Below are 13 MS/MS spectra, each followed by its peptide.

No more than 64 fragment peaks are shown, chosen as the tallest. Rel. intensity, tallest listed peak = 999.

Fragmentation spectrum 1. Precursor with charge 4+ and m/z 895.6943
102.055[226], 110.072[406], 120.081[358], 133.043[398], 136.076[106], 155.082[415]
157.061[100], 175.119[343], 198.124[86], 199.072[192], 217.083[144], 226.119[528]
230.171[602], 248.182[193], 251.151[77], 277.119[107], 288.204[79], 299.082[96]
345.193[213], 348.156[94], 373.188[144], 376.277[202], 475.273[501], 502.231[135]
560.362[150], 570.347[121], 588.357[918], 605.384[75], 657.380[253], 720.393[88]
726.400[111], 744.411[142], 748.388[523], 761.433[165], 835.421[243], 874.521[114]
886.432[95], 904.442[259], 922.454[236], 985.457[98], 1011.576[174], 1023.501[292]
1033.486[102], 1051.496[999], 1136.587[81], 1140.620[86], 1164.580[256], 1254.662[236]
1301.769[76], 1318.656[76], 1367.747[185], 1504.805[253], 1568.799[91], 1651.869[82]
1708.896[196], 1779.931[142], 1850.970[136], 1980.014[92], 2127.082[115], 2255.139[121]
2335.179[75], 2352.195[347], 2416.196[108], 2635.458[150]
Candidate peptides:
1. (+229.16)-SGTIC(+57.02)SSELPGAFEAAGFHLNEHLYNM(+15.99)IIR: 0.90
Fragment ions: 102.055 (Imm-E), 110.072 (Imm-H), 120.081 (Imm-F), 133.043 (Imm-C(cam)), 136.076 (Imm-Y), 155.082 (internal PG), 175.119 (y1), 199.072 (internal SE-H2O), 217.083 (internal SE), 226.119 (internal PGA), 230.171 (cleaved tag), 251.151 (internal HL), 277.119 (internal FE), 288.204 (y2), 348.156 (internal AFE), 373.188 (internal PGAF), 475.273 (b3), 502.231 (internal PGAFE), 560.362 (a4), 570.347 (b4-H2O), 588.357 (b4), 720.393 (a5), 748.388 (b5), 761.433 (y6-CH4SO), 835.421 (b6), 874.521 (y7-CH4SO), 904.442 (b7-H2O), 922.454 (b7), 1011.576 (y8-CH4SO), 1023.501 (a8), 1033.486 (b8-H2O), 1051.496 (b8), 1136.587 (a9), 1140.620 (y9-CH4SO), 1164.580 (b9), 1254.662 (y10-CH4SO), 1318.656 (b11), 1367.747 (y11-CH4SO), 1504.805 (y12-CH4SO), 1568.799 (y12), 1651.869 (y13-CH4SO), 1708.896 (y14-CH4SO), 1779.931 (y15-CH4SO), 1850.970 (y16-CH4SO), 1980.014 (y17-CH4SO), 2127.082 (y18-CH4SO), 2255.139 (y20-CH4SO), 2352.195 (y21-CH4SO), 2416.196 (y21)

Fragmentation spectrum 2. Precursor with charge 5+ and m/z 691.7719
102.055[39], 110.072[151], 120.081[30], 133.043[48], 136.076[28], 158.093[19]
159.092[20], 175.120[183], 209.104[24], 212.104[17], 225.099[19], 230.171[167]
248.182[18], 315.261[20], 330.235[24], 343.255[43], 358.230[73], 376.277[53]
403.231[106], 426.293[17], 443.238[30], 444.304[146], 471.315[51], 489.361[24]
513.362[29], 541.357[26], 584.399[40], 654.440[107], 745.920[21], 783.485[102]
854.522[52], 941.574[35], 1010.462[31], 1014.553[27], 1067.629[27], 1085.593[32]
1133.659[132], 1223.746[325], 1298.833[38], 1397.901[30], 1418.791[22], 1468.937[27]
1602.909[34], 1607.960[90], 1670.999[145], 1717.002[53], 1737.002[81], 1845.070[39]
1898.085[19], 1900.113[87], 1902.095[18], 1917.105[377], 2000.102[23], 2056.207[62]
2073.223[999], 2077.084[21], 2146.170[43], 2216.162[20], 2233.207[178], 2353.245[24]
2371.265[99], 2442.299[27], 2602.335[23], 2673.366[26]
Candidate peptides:
1. (+229.16)-LTPLEAC(+57.02)AHSFFDELRDPNVK(+229.16)LPNGR: 0.99
Fragment ions: 102.055 (Imm-E), 110.072 (Imm-H), 120.081 (Imm-F), 133.043 (Imm-C(cam)), 158.093 (y1-NH3), 175.120 (y1), 230.171 (cleaved tag), 315.261 (a1), 343.255 (b1), 426.293 (b2-H2O), 443.238 (y4), 444.304 (b2), 513.362 (a3), 541.357 (b3), 654.440 (b4), 783.485 (b5), 854.522 (b6), 1014.553 (b7), 1085.593 (b8), 1223.746 (y9), 1607.960 (y12), 1737.002 (y13), 2146.170 (y16), 2216.162 (y17-NH3), 2233.207 (y17), 2353.245 (y18-NH3)

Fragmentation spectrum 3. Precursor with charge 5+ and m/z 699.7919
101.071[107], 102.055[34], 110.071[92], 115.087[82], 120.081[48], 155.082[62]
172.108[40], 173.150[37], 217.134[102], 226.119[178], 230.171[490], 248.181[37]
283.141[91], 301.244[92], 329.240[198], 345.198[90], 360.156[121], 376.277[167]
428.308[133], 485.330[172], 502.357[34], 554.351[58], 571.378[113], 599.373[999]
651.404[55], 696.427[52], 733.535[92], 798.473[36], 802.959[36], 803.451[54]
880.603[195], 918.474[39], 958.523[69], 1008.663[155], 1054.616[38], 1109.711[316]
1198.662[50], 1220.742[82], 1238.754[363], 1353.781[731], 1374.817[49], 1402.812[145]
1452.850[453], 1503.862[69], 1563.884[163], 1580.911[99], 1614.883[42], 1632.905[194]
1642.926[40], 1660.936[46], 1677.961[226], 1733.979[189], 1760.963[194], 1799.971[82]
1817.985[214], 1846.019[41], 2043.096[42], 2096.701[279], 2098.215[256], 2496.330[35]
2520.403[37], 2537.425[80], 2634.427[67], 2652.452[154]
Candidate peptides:
1. (+229.16)-VVGNPFDSK(+229.16)TEQGPQVDETQFK(+229.16)K(+229.16): 0.99
Fragment ions: 101.071 (Imm-Q), 102.055 (Imm-E), 120.081 (Imm-F), 155.082 (internal GP), 226.119 (internal PQ), 230.171 (cleaved tag), 283.141 (internal QGP), 301.244 (a1), 329.240 (b1), 360.156 (internal PFD), 376.277 (y1), 428.308 (b2), 485.330 (b3), 571.378 (a4), 599.373 (b4), 696.427 (b5), 733.535 (y2), 880.603 (y3), 958.523 (b7), 1008.663 (y4), 1109.711 (y5), 1220.742 (y6-H2O), 1238.754 (y6), 1353.781 (y7), 1374.817 (a9), 1402.812 (b9), 1452.850 (y8), 1503.862 (b10), 1563.884 (y9-NH3), 1580.911 (y9), 1614.883 (b11-H2O), 1632.905 (b11), 1660.936 (y10-NH3), 1677.961 (y10), 1760.963 (b12), 1799.971 (b13-H2O), 1817.985 (b13), 1846.019 (y12-NH3), 2043.096 (b15), 2520.403 (y16-NH3), 2537.425 (y16), 2634.427 (y17-H2O), 2652.452 (y17)

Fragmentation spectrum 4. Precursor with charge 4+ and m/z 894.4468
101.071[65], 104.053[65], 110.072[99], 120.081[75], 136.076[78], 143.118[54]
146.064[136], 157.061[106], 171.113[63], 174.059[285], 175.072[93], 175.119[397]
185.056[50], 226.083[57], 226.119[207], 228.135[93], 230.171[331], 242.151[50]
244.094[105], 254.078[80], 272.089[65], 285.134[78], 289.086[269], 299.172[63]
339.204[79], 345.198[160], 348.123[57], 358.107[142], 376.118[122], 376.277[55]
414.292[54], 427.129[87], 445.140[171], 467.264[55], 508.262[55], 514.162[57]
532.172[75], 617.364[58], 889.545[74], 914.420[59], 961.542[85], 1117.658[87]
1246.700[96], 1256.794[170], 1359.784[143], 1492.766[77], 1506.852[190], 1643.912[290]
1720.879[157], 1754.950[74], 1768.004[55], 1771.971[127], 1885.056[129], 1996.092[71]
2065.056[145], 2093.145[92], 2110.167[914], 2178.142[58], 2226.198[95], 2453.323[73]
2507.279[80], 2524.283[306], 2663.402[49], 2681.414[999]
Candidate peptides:
1. (+42.01)-MDSSSSSSAAGLGAVDPQLQHFIEVETQK(+229.16)QR: 0.90
Fragment ions: 101.071 (Imm-Q), 104.053 (Imm-M), 110.072 (Imm-H), 120.081 (Imm-F), 143.118 (internal GL-CO), 146.064 (a1), 157.061 (internal SS-H2O), 171.113 (internal GL), 174.059 (b1), 175.072 (internal SS), 175.119 (y1), 226.119 (internal PQ), 228.135 (internal GLG), 230.171 (cleaved tag), 242.151 (internal QL), 285.134 (internal HF), 289.086 (b2), 299.172 (internal AGLG), 339.204 (internal PQL), 348.123 (a3), 358.107 (b3-H2O), 376.118 (b3), 445.140 (b4-H2O), 467.264 (internal PQLQ), 532.172 (b5-H2O), 889.545 (y5), 1117.658 (y7), 1246.700 (y8), 1359.784 (y9), 1506.852 (y10), 1643.912 (y11), 1754.950 (y12-NH3), 1771.971 (y12), 1885.056 (y13), 1996.092 (y14-NH3), 2093.145 (y15-NH3), 2110.167 (y15)

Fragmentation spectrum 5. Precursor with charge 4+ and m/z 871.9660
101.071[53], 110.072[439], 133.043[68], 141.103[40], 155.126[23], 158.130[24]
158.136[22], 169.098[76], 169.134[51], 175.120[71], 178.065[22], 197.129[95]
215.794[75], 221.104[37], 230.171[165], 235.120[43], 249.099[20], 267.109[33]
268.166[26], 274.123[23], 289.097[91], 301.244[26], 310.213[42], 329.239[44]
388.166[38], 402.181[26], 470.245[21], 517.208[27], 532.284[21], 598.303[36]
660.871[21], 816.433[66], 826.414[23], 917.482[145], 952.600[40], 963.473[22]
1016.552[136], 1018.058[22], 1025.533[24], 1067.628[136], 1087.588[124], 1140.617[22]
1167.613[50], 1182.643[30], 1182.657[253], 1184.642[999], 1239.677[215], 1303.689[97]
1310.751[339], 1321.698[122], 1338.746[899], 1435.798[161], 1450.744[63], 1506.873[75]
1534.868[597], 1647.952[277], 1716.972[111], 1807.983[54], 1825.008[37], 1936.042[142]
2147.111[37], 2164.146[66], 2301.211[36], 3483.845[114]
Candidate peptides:
1. (+229.16)-VHK(+229.16)EDDGVPVIC(+57.02)QVEHPAVTGNLQTQR: 0.99
Fragment ions: 101.071 (Imm-Q), 110.072 (Imm-H), 133.043 (Imm-C(cam)), 141.103 (internal PA-CO), 169.098 (internal PA), 169.134 (internal VP-CO), 175.120 (y1), 197.129 (internal VP), 230.171 (cleaved tag), 235.120 (internal HP), 249.099 (internal EH-H2O), 267.109 (internal EH), 268.166 (internal PAV), 274.123 (internal IC(+57.02)), 289.097 (internal C(+57.02)Q), 301.244 (a1), 310.213 (internal PVI), 329.239 (b1), 388.166 (internal C(+57.02)QV), 402.181 (internal IC(+57.02)Q), 470.245 (internal PVIC(+57.02)), 517.208 (internal C(+57.02)QVE), 532.284 (y4), 598.303 (internal PVIC(+57.02)Q), 660.871 (b8-H2O 2+), 816.433 (y7), 917.482 (y8), 952.600 (b4), 1016.552 (y9), 1018.058 (b14 2+), 1025.533 (y18 2+), 1067.628 (b5), 1087.588 (y10), 1167.613 (y11-NH3), 1182.657 (b6), 1184.642 (y11), 1239.677 (b7), 1303.689 (y12-H2O), 1310.751 (a8), 1321.698 (y12), 1338.746 (b8), 1435.798 (b9), 1450.744 (y13), 1506.873 (a10), 1534.868 (b10), 1647.952 (b11), 1807.983 (b12), 1936.042 (b13), 2147.111 (y19), 2164.146 (b15), 2301.211 (b16)

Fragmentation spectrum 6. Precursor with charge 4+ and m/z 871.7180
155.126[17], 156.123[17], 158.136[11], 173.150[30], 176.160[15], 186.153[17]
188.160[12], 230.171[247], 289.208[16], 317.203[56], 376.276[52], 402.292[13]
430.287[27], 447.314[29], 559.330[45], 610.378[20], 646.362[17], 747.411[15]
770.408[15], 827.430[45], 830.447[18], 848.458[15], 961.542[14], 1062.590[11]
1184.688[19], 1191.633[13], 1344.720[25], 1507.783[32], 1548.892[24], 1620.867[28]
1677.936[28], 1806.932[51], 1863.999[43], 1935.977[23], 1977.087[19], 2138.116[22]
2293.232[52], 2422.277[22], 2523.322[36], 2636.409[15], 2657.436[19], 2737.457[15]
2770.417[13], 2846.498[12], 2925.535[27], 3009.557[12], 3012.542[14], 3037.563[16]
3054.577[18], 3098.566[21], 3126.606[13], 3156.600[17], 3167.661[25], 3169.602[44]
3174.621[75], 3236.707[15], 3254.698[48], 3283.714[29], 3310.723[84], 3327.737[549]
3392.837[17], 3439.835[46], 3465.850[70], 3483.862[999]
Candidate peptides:
1. (+229.16)-SLESTTLTEK(+229.16)EGEIYC(+57.02)K(+229.16)GC(+57.02)YAK(+229.16): 0.99
Fragment ions: 230.171 (cleaved tag), 289.208 (a1), 317.203 (b1), 376.276 (y1), 402.292 (a2), 430.287 (b2), 447.314 (y2), 559.330 (b3), 610.378 (y3), 646.362 (b4), 747.411 (b5), 770.408 (y4), 827.430 (y5), 830.447 (b6-H2O), 848.458 (b6), 961.542 (b7), 1062.590 (b8), 1184.688 (y6), 1191.633 (b9), 1344.720 (y7), 1507.783 (y8), 1548.892 (b10), 1620.867 (y9), 1677.936 (b11), 1806.932 (y11), 1863.999 (b13), 1935.977 (y12), 1977.087 (b14), 2293.232 (y13), 2422.277 (y14), 2523.322 (y15), 2636.409 (y16), 2657.436 (b17), 2737.457 (y17), 2925.535 (y19), 3009.557 (a20), 3037.563 (b20), 3054.577 (y20), 3167.661 (y21), 3483.862 (parent)

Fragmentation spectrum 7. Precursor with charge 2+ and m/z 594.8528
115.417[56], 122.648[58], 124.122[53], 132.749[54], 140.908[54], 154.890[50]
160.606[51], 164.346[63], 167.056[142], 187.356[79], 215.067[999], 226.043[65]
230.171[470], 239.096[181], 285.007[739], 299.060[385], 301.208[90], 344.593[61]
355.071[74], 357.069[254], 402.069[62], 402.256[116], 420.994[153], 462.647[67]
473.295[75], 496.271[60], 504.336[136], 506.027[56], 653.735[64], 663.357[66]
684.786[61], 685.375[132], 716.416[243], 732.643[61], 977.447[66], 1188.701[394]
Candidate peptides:
1. (+229.16)-ATAPDQK(+229.16): 0.90
Fragment ions: 230.171 (cleaved tag), 301.208 (b1), 402.256 (b2), 473.295 (b3), 504.336 (y2), 685.375 (b5), 716.416 (y4), 1188.701 (parent)

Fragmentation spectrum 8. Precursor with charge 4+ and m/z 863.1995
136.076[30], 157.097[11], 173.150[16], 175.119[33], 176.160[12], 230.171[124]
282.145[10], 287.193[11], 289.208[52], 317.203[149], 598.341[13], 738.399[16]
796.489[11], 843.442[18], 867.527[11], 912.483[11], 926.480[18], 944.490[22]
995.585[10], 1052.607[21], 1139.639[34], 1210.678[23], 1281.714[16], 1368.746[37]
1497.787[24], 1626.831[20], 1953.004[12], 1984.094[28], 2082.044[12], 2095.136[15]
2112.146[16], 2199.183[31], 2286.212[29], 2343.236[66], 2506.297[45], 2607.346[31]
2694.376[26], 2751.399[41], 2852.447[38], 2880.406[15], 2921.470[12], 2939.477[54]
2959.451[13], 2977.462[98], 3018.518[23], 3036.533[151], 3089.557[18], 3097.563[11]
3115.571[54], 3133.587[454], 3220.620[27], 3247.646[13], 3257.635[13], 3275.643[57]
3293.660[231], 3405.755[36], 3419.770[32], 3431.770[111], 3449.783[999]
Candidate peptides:
1. (+229.16)-SPPSTGSTYGSSQK(+229.16)EESAASGGAAYTK(+229.16)R: 0.99
Fragment ions: 136.076 (Imm-Y), 175.119 (y1), 230.171 (cleaved tag), 282.145 (internal PPS), 289.208 (a1), 317.203 (b1), 598.341 (b4), 738.399 (b6-H2O), 796.489 (y4), 843.442 (b7), 867.527 (y5), 912.483 (b14 2+), 926.480 (b8-H2O), 944.490 (b8), 995.585 (y7), 1052.607 (y8), 1139.639 (y9), 1210.678 (y10), 1281.714 (y11), 1368.746 (y12), 1497.787 (y13), 1626.831 (y14), 1953.004 (b15), 1984.094 (y15), 2082.044 (b16), 2095.136 (y16-NH3), 2112.146 (y16), 2199.183 (y17), 2286.212 (y18), 2343.236 (y19), 2506.297 (y20), 2607.346 (y21), 2694.376 (y22), 2751.399 (y23), 2852.447 (y24), 2921.470 (y25-H2O), 2939.477 (y25), 3018.518 (y26-H2O), 3036.533 (y26), 3115.571 (y27-H2O), 3133.587 (y27), 3257.635 (b27-H2O), 3275.643 (b27), 3449.783 (parent)

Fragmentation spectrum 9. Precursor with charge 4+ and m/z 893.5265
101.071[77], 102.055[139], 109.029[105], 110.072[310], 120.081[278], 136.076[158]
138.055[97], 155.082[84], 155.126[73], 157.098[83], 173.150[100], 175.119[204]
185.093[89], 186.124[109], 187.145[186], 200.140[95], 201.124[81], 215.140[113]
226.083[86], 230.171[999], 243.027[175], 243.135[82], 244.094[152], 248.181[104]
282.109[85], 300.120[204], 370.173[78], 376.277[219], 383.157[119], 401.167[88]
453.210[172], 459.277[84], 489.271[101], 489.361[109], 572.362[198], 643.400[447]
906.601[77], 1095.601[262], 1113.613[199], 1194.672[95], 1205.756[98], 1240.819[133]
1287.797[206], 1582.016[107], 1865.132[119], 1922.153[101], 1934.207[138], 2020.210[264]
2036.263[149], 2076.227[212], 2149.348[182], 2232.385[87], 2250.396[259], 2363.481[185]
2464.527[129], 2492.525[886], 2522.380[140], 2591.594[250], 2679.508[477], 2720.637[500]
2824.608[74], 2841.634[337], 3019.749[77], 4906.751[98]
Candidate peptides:
1. (+229.16)-TQIAPGSQTVLGIGPGPADLIDK(+229.16)VTGHLK(+229.16): 0.90
Fragment ions: 101.071 (Imm-Q), 110.072 (Imm-H), 230.171 (cleaved tag), 370.173 (internal PGSQ), 376.277 (y1), 459.277 (b2), 489.361 (y2), 572.362 (b3), 643.400 (b4), 1095.601 (b9-H2O), 1113.613 (b9), 1194.672 (b10-H2O), 1240.819 (y7), 1582.016 (y10), 1865.132 (y13), 1922.153 (y14), 2076.227 (y16)

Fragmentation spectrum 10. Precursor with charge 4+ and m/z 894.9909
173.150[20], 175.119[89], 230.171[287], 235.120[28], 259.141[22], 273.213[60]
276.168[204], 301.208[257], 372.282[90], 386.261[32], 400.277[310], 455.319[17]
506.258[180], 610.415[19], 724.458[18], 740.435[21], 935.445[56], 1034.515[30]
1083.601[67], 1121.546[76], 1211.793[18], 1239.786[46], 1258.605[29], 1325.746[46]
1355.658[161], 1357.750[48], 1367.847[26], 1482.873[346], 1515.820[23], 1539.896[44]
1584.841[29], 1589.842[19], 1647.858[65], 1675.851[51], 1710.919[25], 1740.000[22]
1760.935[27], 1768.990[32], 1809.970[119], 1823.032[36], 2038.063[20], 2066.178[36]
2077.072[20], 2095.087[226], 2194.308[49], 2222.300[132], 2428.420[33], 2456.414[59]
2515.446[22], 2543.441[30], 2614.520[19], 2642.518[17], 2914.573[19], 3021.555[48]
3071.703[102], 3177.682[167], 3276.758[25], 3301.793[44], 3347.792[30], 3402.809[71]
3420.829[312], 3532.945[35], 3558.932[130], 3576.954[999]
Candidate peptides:
1. (+229.16)-AVPLNASK(+229.16)QDGPMPK(+229.16)PHSVSLNDTETR: 0.99
Fragment ions: 175.119 (y1), 230.171 (cleaved tag), 235.120 (internal PH), 259.141 (y2-NH3), 273.213 (a1), 276.168 (y2), 301.208 (b1), 372.282 (a2), 400.277 (b2), 455.319 (internal PK(+229.16)), 506.258 (y4), 610.415 (b4), 724.458 (b5), 935.445 (y8), 1034.515 (y9), 1121.546 (y10), 1211.793 (a8), 1239.786 (b8), 1258.605 (y11), 1355.658 (y12), 1367.847 (b9), 1482.873 (b10), 1539.896 (b11), 1809.970 (y14), 2038.063 (y16), 2077.072 (y17-H2O), 2095.087 (y17), 2194.308 (a15), 2222.300 (b15), 2428.420 (a17), 2456.414 (b17), 2515.446 (a18), 2543.441 (b18), 2614.520 (a19), 2642.518 (b19), 3071.703 (b23), 3177.682 (y25), 3276.758 (y26), 3301.793 (b25), 3576.954 (parent)

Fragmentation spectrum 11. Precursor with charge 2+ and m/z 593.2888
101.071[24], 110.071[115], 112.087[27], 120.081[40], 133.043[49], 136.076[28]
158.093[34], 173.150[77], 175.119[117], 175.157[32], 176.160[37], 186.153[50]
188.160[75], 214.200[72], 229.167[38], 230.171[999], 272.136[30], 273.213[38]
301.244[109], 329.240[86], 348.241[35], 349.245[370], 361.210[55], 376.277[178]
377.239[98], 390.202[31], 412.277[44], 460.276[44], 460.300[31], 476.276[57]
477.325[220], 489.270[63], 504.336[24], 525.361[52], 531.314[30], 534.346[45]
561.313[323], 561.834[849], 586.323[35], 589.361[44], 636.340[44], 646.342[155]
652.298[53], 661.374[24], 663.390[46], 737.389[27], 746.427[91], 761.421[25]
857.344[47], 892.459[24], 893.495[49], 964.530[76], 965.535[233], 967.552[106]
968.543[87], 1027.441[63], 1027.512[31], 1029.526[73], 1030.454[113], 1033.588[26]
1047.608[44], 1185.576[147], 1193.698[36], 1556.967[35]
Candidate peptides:
1. (+229.16)-VC(+57.02)FTC(+57.02)NR: 0.90
Fragment ions: 112.087 (Imm-R-NH3), 120.081 (Imm-F), 133.043 (Imm-C(cam)), 158.093 (y1-NH3), 175.119 (y1), 230.171 (cleaved tag), 272.136 (y2-NH3), 301.244 (a1), 329.240 (b1), 489.270 (b2), 636.340 (b3), 737.389 (b4), 857.344 (y6), 1185.576 (parent)

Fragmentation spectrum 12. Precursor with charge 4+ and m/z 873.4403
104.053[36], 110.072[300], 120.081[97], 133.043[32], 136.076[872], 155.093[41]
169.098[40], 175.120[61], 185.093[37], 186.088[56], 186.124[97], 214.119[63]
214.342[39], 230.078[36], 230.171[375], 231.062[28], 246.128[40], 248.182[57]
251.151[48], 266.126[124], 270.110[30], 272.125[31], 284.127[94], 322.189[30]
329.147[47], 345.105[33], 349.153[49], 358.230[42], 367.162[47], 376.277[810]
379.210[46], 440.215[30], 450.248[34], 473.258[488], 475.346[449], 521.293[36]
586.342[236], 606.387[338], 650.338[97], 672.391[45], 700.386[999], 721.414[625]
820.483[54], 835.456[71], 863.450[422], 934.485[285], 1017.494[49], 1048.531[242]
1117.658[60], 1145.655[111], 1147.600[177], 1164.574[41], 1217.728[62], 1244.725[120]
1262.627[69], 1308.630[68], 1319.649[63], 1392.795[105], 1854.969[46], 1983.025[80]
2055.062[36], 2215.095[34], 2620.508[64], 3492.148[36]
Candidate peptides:
1. (+229.16)-GADINYANVDGLTALHQAC(+57.02)IDDNVDMVK(+229.16): 0.99
Fragment ions: 104.053 (Imm-M), 110.072 (Imm-H), 133.043 (Imm-C(cam)), 136.076 (Imm-Y), 186.088 (internal AN), 186.124 (internal NV-CO), 214.119 (internal NV), 230.078 (internal DN), 230.171 (cleaved tag), 231.062 (internal DD), 251.151 (internal LH), 266.126 (internal HQ), 272.125 (internal VDG), 322.189 (internal ALH), 329.147 (internal NVD), 345.105 (internal DDN), 349.153 (internal NYA), 358.230 (b2), 376.277 (y1), 379.210 (internal LHQ), 450.248 (internal ALHQ), 473.258 (b3), 475.346 (y2), 586.342 (b4), 606.387 (y3), 672.391 (a5), 700.386 (b5), 721.414 (y4), 820.483 (y5), 835.456 (a6), 863.450 (b6), 934.485 (b7), 1048.531 (b8), 1147.600 (b9), 1164.574 (y8), 1262.627 (b10), 1319.649 (b11), 1854.969 (b16), 1983.025 (b17)

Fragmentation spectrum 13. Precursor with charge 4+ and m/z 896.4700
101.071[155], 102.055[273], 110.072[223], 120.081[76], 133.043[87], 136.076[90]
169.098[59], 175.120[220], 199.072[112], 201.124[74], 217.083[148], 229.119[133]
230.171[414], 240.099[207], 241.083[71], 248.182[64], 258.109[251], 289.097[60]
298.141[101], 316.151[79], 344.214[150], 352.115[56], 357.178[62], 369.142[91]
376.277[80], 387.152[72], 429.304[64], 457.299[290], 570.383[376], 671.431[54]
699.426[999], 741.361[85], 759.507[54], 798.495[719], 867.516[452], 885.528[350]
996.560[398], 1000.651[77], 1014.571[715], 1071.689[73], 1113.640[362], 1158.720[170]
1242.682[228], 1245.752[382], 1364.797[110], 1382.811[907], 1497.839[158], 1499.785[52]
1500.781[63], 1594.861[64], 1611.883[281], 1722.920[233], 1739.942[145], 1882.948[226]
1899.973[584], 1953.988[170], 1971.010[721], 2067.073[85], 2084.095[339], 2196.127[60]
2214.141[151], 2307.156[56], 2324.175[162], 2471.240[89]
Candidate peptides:
1. (+229.16)-NLLEVSEVEQELAC(+57.02)QNDHSSALQNIK(+229.16)R: 0.99
Fragment ions: 101.071 (Imm-Q), 102.055 (Imm-E), 110.072 (Imm-H), 133.043 (Imm-C(cam)), 175.120 (y1), 199.072 (internal SE-H2O), 201.124 (internal EV-CO), 217.083 (internal SE), 229.119 (internal EV), 230.171 (cleaved tag), 240.099 (internal EQ-H2O), 258.109 (internal EQ), 289.097 (internal C(+57.02)Q), 298.141 (internal EVS-H2O), 316.151 (internal EVS), 344.214 (b1), 357.178 (internal VEQ), 369.142 (internal EQE-H2O), 387.152 (internal EQE), 429.304 (a2), 457.299 (b2), 570.383 (b3), 671.431 (a4), 699.426 (b4), 759.507 (y4), 798.495 (b5), 867.516 (b6-H2O), 885.528 (b6), 996.560 (b7-H2O), 1000.651 (y6), 1014.571 (b7), 1071.689 (y7), 1113.640 (b8), 1158.720 (y8), 1242.682 (b9), 1245.752 (y9), 1364.797 (y10-H2O), 1382.811 (y10), 1497.839 (y11), 1499.785 (b11), 1500.781 (b11 isotope), 1594.861 (b12-H2O), 1611.883 (y12), 1722.920 (y13-NH3), 1739.942 (y13), 1882.948 (y14-NH3), 1899.973 (y14), 1953.988 (b15-H2O), 1971.010 (y15), 2067.073 (y16-NH3), 2084.095 (y16), 2196.127 (y17-NH3), 2324.175 (y18-NH3)

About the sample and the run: Sample origin: Homo sapiens. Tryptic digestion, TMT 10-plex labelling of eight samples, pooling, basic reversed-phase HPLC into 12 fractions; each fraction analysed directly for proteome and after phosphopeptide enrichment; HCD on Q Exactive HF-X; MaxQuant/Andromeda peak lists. The enzyme used for digestion was trypsin. Note that the instrument was Q Exactive HF-X. Fragment m/z values are singly charged equivalents where a charge could be assigned, and as recorded otherwise.